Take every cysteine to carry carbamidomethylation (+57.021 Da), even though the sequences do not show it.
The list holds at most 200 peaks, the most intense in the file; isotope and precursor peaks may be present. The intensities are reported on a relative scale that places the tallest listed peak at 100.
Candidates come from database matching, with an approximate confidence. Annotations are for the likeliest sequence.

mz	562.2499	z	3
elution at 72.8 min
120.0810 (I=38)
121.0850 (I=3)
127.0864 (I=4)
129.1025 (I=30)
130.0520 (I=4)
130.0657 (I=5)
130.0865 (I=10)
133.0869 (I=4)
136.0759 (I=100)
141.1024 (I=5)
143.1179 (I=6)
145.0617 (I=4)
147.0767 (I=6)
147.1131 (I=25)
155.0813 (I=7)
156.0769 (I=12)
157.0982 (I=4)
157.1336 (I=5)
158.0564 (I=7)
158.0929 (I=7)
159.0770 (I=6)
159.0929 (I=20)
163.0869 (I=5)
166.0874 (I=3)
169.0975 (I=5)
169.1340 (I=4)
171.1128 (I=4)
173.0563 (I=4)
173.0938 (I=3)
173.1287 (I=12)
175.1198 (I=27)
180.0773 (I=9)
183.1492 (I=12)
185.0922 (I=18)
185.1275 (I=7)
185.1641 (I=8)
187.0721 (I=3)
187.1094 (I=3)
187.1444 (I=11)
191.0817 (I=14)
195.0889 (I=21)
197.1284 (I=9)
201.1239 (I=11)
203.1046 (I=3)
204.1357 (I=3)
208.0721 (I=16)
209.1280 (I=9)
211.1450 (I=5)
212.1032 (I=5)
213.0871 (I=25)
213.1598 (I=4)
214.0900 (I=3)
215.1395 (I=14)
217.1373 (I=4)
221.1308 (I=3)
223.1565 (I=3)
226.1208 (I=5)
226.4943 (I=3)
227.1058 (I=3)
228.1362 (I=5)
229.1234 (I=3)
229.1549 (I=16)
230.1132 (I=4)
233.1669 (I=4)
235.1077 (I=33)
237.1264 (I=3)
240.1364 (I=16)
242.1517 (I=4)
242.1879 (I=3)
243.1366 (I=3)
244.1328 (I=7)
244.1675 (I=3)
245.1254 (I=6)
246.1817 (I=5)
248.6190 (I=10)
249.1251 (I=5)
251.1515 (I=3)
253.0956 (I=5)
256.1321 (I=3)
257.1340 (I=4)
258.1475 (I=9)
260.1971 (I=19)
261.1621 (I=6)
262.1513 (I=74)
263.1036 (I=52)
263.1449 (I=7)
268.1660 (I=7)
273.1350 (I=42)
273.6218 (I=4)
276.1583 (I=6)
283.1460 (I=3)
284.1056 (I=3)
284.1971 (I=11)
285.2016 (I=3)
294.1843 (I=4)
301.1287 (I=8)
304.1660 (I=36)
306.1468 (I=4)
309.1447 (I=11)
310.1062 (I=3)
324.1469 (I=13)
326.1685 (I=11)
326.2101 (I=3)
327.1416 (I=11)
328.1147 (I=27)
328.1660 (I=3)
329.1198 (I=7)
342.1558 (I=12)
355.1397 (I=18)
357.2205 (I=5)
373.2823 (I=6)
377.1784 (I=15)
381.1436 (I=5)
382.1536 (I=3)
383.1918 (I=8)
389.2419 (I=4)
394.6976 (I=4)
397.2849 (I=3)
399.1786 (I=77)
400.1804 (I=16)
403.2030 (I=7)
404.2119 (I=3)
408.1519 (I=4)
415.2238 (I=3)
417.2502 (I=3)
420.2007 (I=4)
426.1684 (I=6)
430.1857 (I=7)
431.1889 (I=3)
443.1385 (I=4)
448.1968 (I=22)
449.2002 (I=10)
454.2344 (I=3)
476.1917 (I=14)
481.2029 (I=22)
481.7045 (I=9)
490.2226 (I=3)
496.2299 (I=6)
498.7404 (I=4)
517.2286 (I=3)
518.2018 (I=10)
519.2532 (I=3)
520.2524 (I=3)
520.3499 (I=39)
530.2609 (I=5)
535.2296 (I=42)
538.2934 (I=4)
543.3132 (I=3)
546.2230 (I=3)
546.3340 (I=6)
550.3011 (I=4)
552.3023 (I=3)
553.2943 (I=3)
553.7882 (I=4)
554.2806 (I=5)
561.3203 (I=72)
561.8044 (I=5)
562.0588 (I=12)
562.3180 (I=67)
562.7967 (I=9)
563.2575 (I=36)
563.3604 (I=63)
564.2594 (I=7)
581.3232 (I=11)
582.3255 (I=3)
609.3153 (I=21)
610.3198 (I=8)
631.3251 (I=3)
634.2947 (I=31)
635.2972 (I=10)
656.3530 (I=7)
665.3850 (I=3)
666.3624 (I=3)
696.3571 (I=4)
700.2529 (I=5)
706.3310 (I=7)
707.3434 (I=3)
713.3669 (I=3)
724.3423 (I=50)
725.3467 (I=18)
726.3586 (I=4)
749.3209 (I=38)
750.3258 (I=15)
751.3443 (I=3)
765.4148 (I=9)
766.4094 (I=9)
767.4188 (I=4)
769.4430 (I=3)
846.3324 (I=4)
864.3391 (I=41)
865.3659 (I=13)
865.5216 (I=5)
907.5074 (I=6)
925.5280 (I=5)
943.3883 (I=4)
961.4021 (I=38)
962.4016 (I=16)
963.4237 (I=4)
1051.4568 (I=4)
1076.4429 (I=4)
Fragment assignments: 175.1198 = y1; 262.1513 = y2; 377.1784 = y3; 634.2947 = y5; 749.3209 = y6; 961.4021 = y8; 481.2029 = y8++; 195.0889 = b2; 342.1558 = b3; 399.1786 = b4; 496.2299 = b5; 248.6190 = b5++; 609.3153 = b6; 724.3423 = b7; 1051.4568 = b10; 158.0929 = y1-NH3; 245.1254 = y2-NH3; 273.6218 = y4-NH3++; 846.3324 = y7-H2O; 943.3883 = y8-H2O; 324.1469 = b3-H2O; 706.3310 = b7-H2O; 517.2286 = b10-H2O++; 581.3232 = a6; 268.1660 = internal GPL; 326.1685 = internal PLD; 328.1147 = internal DPD; 383.1918 = internal GPLD; 443.1385 = internal DPDD; 700.2529 = internal PDDAWD; 120.0810 = Imm-F; 159.0929 = Imm-W; 121.0850 = Imm-F 13C; 329.1198 = internal DPD 13C; 400.1804 = b4 13C; 481.7045 = y8++ 13C; 582.3255 = a6 13C; 610.3198 = b6 13C; 635.2972 = y5 13C; 725.3467 = b7 13C; 750.3258 = y6 13C; 962.4016 = y8 13C
Candidate sequences:
* HGFGPLDPDDAWDSR: secure
Mods: none | Chemical formula: C74H101N21O25 | Theoretical neutral mass: 1683.7277 Da | Precursor mass error: +0.1 ppm | Intensity explained: 32% | Bonds covered: 11 of 14 | Neutral mass: 1683.728 Da | Order taken from the database: H1-G2, P8-D9, A11-W12

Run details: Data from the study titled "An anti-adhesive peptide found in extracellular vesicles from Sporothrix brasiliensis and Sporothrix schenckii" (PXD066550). The origin of the sample is Sporothrix sp. Peptides were produced with trypsin as the protease. Acquisition details: instrument Orbitrap Exploris 480, fragmentation HCD.